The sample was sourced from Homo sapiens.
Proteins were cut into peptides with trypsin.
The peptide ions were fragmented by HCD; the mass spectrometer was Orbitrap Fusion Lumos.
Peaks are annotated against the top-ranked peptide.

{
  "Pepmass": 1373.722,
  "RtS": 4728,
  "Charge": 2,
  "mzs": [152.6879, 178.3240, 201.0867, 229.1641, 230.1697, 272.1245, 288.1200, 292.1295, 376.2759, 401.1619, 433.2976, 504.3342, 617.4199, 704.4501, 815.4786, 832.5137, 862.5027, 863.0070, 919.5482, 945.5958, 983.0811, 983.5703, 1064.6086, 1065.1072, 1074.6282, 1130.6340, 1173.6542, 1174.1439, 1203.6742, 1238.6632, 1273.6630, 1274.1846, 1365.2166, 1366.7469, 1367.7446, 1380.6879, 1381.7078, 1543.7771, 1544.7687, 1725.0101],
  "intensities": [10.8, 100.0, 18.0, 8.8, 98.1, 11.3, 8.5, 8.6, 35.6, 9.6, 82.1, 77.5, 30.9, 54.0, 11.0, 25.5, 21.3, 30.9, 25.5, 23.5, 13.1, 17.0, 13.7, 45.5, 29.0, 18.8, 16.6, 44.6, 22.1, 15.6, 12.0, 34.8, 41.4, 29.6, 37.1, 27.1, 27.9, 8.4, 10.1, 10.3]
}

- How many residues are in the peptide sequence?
  It contains 20 residues.

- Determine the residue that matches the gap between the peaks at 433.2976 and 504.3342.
  The peaks are 71.0366 apart, matching alanine (A) with residue mass 71.0371.

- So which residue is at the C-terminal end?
  Lysine [K].

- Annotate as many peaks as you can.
  - y1 +K(tmt), 376.2759
- y2 +G, 433.2976
- y3 +A, 504.3342
- y4 +L, 617.4199
- y5 +S, 704.4501
- y6 +Q, 832.5137
- y7 +L, 945.5958
- y8 +E, 1074.6282
- y9 +E, 1203.6742
- y10 +Y, 1366.7469
- y11^2 +K(tmt), 862.5027
- y13^2 +QI, 983.0811
- y14^2 +Y, 1064.6086
- y16^2 +SM, 1173.6542
- y18^2 +AE, 1273.6630
- b2 +AE, 201.0867
- b3 +A, 272.1245
- b4 +E, 401.1619
- b10, 1380.6879
- b11 +Y, 1543.7771
- y6-NH3, 815.4786
- p-NH3^2, 1365.2166
- internal-AES, 288.1200
- internal-YQ, 292.1295
- tag ion, 230.1697
- y11^2+i, 863.0070
- y10+i, 1367.7446
- b11+i, 1544.7687

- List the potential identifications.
  AEAESMYQIK(tmt)YEELQSLAGK(tmt)
Confidence: 99%

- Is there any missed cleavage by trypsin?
  1, on the C-terminal side of K10.